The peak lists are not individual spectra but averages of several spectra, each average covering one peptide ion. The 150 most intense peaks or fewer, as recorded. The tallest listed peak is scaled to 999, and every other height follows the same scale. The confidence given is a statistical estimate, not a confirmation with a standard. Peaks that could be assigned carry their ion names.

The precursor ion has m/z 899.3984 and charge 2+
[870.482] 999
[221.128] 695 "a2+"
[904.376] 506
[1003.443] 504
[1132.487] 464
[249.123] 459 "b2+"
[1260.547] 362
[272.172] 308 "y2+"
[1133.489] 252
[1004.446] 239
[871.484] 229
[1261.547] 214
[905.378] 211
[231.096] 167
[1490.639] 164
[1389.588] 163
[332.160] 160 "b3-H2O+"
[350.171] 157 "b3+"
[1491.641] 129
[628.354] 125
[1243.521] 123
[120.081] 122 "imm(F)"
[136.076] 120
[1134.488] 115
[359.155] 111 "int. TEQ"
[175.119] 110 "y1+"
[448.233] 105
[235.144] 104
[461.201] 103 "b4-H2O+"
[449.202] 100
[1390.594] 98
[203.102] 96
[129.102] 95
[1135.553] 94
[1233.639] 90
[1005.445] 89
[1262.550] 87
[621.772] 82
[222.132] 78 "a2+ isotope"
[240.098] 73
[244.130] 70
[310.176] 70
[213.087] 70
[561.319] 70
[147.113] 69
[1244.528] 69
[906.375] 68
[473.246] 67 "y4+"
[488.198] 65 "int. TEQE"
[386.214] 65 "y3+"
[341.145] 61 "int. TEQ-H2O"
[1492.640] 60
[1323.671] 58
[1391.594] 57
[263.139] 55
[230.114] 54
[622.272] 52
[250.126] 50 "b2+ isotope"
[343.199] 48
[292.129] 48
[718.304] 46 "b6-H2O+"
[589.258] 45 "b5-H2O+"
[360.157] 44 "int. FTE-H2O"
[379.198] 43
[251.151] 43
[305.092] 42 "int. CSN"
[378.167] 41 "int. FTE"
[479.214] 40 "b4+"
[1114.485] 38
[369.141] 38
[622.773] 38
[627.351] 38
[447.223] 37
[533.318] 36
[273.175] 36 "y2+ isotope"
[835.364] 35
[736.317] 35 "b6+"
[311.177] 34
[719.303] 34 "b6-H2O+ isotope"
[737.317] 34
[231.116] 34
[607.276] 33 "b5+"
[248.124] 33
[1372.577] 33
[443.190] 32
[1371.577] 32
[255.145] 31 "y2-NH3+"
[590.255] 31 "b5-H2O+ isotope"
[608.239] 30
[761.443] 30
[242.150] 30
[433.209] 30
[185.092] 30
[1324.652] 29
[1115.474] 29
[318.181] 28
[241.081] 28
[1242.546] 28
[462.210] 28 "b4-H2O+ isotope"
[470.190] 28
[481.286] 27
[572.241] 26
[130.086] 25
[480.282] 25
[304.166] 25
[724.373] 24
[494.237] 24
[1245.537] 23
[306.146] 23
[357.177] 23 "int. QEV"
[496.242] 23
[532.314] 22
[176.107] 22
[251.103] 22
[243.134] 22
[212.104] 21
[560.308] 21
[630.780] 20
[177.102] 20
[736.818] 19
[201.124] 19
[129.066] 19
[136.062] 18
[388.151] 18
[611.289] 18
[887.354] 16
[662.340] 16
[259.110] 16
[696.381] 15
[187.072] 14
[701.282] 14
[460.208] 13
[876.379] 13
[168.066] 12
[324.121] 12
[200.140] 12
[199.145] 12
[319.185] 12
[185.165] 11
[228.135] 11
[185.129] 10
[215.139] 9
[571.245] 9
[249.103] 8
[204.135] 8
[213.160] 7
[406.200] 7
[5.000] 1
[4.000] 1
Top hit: TFTEQEVC[Carbamidomethyl]NICSNPR (firm, 99%)
Modified residues: carbamidomethylation on C8
Explained intensity: 26%
Bond coverage: 9 of 14
Source protein: Recombination protein RecR (recR, P0A7H6)
Residues: 62-76
Order taken from the database: T1-F2, V7-C11

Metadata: The sample is from Escherichia coli. Frag. method: HCD.